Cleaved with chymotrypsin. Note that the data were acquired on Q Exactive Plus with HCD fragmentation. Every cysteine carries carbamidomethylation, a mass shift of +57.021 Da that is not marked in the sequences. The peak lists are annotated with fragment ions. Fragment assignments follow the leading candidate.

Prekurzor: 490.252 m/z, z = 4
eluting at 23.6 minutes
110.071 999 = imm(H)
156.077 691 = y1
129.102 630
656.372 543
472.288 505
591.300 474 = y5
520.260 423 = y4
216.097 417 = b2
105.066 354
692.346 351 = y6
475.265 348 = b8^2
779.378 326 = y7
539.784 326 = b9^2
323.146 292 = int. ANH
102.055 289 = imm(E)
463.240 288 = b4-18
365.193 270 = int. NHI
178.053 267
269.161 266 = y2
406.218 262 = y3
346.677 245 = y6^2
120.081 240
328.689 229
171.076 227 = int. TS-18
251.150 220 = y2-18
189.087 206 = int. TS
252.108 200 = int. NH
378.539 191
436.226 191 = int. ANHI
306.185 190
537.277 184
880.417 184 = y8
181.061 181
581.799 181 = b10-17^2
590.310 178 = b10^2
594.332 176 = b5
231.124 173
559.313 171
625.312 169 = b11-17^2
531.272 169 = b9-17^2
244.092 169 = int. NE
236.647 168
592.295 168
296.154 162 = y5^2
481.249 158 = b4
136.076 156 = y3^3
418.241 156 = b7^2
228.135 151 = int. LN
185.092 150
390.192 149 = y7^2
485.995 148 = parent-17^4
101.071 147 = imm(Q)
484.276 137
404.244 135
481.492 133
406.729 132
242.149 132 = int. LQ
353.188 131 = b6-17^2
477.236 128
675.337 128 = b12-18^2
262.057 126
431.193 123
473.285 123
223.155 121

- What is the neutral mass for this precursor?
  1956.979 Da, obtained as 4 × (m/z − 1.00728).

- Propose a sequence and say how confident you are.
  SQKHLQLNETSTANHIH
P(correct): 99%